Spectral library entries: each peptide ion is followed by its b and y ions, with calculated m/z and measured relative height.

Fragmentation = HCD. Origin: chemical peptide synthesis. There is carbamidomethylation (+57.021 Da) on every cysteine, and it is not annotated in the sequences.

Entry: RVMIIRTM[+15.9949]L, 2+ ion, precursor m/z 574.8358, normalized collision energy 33
385.247  75 b6²⁺
435.771  25 b7²⁺
500.301  75 b4
509.288  75 b8²⁺
613.385  100 b5
893.495  50 y7
992.563  50 y8

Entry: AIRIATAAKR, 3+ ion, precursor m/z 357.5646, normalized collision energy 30
171.118  7 b3²⁺
175.119  57 y1
185.128  7 b2
187.629  14 y3²⁺
223.148  21 y4²⁺
227.660  3 b4²⁺
273.672  13 y5²⁺
303.214  33 y2
309.190  3 y6²⁺
313.703  3 b6²⁺
341.230  42 b3
374.251  100 y3
443.783  40 y8²⁺
445.288  84 y4
454.314  31 b4
500.325  40 y9²⁺
525.351  58 b5
546.336  46 y5
617.373  9 y6
626.398  23 b6
697.436  11 b7
730.457  3 y7

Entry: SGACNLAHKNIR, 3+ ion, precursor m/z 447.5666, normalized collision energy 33
145.061  58 b2
175.119  17 y1
216.098  8 b3
288.203  5 y2
334.204  21 y5²⁺
369.722  19 y6²⁺
402.246  22 y3
426.264  14 y7²⁺
483.286  43 y8²⁺
530.341  38 y4
563.301  100 y9²⁺
598.819  56 y10²⁺
627.330  59 y11²⁺
667.400  55 y5
738.437  54 y6
811.352  3 b8
851.521  13 y7
965.564  14 y8